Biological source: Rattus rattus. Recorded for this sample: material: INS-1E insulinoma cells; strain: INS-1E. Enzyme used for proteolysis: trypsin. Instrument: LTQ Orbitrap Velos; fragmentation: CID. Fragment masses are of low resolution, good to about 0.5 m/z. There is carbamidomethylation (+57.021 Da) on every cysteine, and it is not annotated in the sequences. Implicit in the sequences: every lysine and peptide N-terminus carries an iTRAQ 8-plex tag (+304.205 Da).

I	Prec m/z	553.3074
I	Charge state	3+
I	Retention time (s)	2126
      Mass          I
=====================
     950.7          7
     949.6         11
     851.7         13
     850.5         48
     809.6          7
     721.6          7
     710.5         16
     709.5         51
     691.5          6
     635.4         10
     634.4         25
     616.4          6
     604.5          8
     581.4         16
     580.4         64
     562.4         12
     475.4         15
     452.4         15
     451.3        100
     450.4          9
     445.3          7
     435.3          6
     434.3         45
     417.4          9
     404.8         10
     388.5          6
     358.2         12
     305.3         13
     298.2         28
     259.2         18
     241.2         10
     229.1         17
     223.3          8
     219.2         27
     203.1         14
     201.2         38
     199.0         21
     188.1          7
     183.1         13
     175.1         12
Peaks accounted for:
- 404.8: y4²⁺
- 434.3: b1
- 435.3: b1 M+1
- 451.3: y1
- 452.4: y1 M+1
- 475.4: b6²⁺
- 562.4: y2-H2O
- 580.4: y2
- 581.4: y2 M+1
- 616.4: b3-H2O
- 634.4: b3
- 635.4: b3 M+1
- 691.5: y3-H2O
- 709.5: y3
- 710.5: y3 M+1
- 850.5: b5
- 851.7: b5 M+1
- 949.6: b6
- 950.7: b6 M+1
Interpretation: ESLSEVEEK, probability 0.99
Calculated monoisotopic mass: 1656.9032 Da
Precursor error: -1.7 ppm
Share of listed intensity explained: 62%
Cleavages seen: 6 of 8
Observed mass: 1656.900 Da